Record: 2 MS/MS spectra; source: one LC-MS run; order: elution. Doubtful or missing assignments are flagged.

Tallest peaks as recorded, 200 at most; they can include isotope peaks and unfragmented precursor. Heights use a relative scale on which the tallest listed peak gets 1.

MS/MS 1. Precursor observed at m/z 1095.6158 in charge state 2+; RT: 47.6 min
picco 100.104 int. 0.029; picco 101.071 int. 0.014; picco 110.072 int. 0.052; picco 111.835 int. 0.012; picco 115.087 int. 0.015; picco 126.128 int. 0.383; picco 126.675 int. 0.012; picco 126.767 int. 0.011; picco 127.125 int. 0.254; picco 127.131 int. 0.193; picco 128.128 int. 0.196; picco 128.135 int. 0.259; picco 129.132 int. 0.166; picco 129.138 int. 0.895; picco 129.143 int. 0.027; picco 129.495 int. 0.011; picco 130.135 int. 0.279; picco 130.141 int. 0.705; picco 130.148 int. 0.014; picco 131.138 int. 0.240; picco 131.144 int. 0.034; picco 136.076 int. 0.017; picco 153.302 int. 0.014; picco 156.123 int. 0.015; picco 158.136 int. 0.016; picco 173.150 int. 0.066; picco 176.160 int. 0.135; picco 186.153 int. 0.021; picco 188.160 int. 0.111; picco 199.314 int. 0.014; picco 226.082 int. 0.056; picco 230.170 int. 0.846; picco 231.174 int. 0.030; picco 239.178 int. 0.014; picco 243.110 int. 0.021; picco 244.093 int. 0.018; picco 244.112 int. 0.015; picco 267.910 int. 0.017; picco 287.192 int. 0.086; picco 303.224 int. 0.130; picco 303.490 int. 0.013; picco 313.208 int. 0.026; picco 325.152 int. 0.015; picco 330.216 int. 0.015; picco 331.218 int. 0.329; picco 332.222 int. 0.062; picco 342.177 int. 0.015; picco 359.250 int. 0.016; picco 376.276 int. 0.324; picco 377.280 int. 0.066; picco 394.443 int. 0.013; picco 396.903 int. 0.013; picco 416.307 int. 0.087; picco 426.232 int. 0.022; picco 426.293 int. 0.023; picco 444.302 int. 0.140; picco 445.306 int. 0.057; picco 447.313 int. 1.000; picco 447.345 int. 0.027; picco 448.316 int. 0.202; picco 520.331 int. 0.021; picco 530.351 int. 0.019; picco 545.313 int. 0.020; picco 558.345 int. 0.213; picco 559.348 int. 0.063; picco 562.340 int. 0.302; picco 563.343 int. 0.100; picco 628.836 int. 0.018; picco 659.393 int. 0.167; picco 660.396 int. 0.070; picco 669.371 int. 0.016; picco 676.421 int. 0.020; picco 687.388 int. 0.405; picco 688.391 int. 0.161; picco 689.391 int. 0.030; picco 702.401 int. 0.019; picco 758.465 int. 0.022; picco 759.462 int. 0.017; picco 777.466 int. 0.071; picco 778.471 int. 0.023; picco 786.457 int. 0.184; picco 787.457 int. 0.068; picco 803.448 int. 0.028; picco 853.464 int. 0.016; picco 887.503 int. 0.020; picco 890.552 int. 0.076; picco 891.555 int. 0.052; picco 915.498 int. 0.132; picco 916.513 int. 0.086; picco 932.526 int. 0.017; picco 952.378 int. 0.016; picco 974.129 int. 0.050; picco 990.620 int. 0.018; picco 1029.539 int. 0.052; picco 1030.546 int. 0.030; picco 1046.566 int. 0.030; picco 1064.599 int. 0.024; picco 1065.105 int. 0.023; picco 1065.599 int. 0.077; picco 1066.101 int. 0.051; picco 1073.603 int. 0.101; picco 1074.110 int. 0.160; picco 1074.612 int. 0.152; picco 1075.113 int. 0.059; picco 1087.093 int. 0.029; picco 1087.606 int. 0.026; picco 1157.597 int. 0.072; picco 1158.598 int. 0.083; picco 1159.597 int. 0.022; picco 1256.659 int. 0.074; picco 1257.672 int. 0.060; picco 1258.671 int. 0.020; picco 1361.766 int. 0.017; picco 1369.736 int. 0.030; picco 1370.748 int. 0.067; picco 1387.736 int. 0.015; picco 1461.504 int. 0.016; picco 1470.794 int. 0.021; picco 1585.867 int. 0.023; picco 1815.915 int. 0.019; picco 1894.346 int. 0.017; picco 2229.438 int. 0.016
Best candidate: [TMT6plex]-TINEVENQVLTRDAK[TMT6plex] with an M+2 precursor, high, 85%; [TMT6plex]-TINEVENQ[Deamidated]VLTRDAK[TMT6plex] with an M+1 precursor, very low, 5%
Either deamidation, or the instrument picked a heavier isotope.
Share of listed intensity explained: 80%
Bonds covered: 13 of 14
Observed mass: 2189.217 Da (M+2 peak)
Matched peaks (best match): 447.313: y2+; 129.138: reporter; 230.170: whole tag; 130.141: reporter; 687.388: b4+; 126.128: reporter; 331.218: b1+; 376.276: y1+; 562.340: y3+; 130.135: reporter; 128.135: reporter; 127.125: reporter; 131.138: reporter; 558.345: b3+; 448.316: y2+ M+1; 128.128: reporter; 127.131: reporter; 786.457: b5+; 659.393: a4+; 129.132: reporter; 688.391: b4+ M+1; 444.302: b2+; 915.498: b6+; 303.224: a1+; 563.343: y3+ M+1; 416.307: a2+; 1158.598: b8+ M+1; 1256.659: b9+; 1157.597: b8+; 660.396: a4+ M+1; 787.457: b5+ M+1; 377.280: y1+ M+1; 559.348: b3+ M+1; 332.222: b1+ M+1; 1257.672: b9+ M+1; 445.306: b2+ M+1; 226.082: NE-H2O internal; 1029.539: b7+; 131.144: reporter; 231.174: whole tag M+1; 689.391: b4+ M+2; 1030.546: b7+ M+1; 129.143: reporter; 426.293: b2-H2O+; 758.465: a5+; 1159.597: b8+ M+2; 243.110: NQ internal; 1470.794: b11+; 1258.671: b9+ M+2; 887.503: a6+; 545.313: y3-NH3+; 530.351: a3+; 244.093: NE internal; 759.462: a5+ M+1; 669.371: b4-H2O+; 359.250: y1-NH3+; 342.177: NQV internal; 101.071: immonium Q; 130.148: reporter

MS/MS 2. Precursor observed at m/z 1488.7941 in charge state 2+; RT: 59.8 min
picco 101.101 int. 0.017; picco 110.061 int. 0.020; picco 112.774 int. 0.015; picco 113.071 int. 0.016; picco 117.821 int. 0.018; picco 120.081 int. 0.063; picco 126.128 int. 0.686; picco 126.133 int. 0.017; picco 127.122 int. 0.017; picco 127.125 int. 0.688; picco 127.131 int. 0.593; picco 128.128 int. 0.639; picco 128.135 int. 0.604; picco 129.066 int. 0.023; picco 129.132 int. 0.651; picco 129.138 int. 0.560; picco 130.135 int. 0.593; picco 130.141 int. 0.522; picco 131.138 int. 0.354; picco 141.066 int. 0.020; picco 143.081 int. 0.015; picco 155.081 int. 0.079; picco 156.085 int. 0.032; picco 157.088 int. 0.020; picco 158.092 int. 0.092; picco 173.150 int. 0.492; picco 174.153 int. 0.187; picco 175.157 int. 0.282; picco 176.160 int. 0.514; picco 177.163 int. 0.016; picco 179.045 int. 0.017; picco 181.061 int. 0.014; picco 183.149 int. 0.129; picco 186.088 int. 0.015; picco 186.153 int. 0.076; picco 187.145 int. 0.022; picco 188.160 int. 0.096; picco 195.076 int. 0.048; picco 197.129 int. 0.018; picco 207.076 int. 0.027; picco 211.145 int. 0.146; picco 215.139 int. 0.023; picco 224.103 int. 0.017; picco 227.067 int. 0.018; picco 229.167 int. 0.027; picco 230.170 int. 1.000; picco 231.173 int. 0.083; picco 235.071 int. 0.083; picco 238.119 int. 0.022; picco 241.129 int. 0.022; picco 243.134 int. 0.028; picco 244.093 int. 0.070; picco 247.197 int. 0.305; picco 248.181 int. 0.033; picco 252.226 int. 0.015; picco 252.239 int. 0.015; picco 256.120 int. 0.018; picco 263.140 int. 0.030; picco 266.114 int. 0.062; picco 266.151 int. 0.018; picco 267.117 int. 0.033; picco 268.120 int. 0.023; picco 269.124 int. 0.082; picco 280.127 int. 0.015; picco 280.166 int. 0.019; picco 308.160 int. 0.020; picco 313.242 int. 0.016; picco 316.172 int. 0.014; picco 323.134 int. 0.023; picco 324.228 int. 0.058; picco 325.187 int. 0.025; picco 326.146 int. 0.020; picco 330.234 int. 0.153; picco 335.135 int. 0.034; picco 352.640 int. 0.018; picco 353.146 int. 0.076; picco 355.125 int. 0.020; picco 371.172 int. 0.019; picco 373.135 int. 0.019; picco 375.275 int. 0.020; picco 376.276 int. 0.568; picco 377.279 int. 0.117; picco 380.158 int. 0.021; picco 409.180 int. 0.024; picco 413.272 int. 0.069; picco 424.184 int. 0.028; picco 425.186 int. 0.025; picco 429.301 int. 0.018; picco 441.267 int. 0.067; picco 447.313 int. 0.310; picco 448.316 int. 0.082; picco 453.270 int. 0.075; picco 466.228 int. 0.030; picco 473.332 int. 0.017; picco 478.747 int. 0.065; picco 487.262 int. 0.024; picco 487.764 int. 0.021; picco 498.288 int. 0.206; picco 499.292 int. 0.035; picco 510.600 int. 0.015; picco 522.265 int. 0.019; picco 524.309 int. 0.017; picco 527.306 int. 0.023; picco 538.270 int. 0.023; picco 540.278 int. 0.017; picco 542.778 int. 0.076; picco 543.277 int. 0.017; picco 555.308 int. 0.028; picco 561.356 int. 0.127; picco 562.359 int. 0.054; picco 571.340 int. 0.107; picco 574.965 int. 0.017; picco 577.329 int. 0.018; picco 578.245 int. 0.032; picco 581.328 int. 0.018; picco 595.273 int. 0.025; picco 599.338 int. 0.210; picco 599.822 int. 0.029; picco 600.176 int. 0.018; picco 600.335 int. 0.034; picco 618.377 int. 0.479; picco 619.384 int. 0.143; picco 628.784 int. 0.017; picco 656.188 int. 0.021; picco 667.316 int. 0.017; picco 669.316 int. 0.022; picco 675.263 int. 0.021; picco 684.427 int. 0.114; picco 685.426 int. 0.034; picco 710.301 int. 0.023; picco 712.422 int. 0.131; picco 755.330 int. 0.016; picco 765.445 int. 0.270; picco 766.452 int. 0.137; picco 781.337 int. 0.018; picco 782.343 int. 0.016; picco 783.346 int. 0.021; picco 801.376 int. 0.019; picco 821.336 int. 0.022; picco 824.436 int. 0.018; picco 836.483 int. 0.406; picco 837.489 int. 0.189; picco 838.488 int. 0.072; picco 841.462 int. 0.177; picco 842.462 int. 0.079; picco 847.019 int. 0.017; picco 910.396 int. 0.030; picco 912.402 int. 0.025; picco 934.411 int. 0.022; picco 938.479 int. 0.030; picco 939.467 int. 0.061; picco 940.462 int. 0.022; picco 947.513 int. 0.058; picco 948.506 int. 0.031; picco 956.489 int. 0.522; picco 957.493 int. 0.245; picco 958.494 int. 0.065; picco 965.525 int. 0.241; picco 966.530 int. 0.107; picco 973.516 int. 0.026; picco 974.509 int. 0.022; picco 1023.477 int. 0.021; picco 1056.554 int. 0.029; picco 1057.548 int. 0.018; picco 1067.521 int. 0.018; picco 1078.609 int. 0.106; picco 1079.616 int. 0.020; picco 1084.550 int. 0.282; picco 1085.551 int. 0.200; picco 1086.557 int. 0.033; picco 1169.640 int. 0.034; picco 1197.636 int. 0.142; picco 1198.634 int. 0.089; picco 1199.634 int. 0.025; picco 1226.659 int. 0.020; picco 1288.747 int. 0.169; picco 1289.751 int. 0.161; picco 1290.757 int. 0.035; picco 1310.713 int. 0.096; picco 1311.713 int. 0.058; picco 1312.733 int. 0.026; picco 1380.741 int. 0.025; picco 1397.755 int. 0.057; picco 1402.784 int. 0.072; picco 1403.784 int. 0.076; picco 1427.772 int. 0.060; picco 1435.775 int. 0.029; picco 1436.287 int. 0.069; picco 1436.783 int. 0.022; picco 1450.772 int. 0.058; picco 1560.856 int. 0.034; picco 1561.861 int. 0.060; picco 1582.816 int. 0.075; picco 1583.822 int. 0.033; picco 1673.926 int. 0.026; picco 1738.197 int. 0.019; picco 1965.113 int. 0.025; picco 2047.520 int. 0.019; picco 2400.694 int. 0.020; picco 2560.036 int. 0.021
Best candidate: [TMT6plex]-M[Oxidation]QGTLEDQIIQ[Deamidated]ANPLLEAFGNAK[TMT6plex], very low, 25%; [TMT6plex]-M[Oxidation]QGTLEDQIIQAN[Deamidated]PLLEAFGNAK[TMT6plex], very low, 20%; [TMT6plex]-M[Oxidation]QGTLEDQ[Deamidated]IIQANPLLEAFGNAK[TMT6plex], very low, 20%; [TMT6plex]-M[Oxidation]Q[Deamidated]GTLEDQIIQANPLLEAFGNAK[TMT6plex], very low, 20%
Observed mass: 2975.574 Da
Matched peaks (best match): 230.170: whole tag; 127.125: reporter; 126.128: reporter; 129.132: reporter; 128.128: reporter; 128.135: reporter; 130.135: reporter; 127.131: reporter; 376.276: y1+; 129.138: reporter; 130.141: reporter; 956.489: b7-CH4SO+; 618.377: y4+; 836.483: y6+; 131.138: reporter; 447.313: y2+; 1084.550: b8-CH4SO+; 765.445: y5+; 957.493: b7-CH4SO+ M+1; 965.525: y7+; 599.338: b4-CH4SO+; 498.288: b3-CH4SO+; 1085.551: b8-CH4SO+ M+1; 837.489: y6+ M+1; 841.462: b6-CH4SO+; 1288.747: y10+; 1289.751: y10+ M+1; 619.384: y4+ M+1; 1197.636: b9-CH4SO+; 766.452: y5+ M+1; 712.422: b5-CH4SO+; 561.356: y3+; 377.279: y1+ M+1; 966.530: y7+ M+1; 1078.609: y8+; 1310.713: b10-CH4SO+; 1198.634: b9-CH4SO+ M+1; 231.173: whole tag M+1; 448.316: y2+ M+1; 842.462: b6-CH4SO+ M+1; 1403.784: y11+ M+1; 453.270: PLLE internal; 838.488: y6+ M+2; 1402.784: y11+; 441.267: b2-CH4SO+; 958.494: b7-CH4SO+ M+2; 120.081: immonium F; 947.513: y7-H2O+; 324.228: PLL internal; 1311.713: b10-CH4SO+ M+1; 562.359: y3+ M+1; 1290.757: y10+ M+2; 499.292: b3-CH4SO+ M+1; 1086.557: b8-CH4SO+ M+2; 325.187: NPL internal; 1199.634: b9-CH4SO+ M+2; 355.125: EDQ-H2O internal; 1079.616: y8+ M+1; 373.135: EDQ internal; 429.301: y2-H2O+; 524.309: PLLEA internal; 127.122: reporter; 126.133: reporter

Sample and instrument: The biological material was derived from Mus musculus. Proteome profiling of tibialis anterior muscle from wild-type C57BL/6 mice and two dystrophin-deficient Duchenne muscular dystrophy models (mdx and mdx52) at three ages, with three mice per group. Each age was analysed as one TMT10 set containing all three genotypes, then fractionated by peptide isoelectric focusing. Sample details: strain: C57BL/6 background; material: tibialis anterior muscle; health: mixed: healthy and Duchenne muscular dystrophy models; multiplexed genotypes: wild type, mdx, mdx52 (3 mice each); fraction: IEF fraction 27. The proteins underwent trypsin digestion. Fragmentation: HCD; instrument: Q Exactive.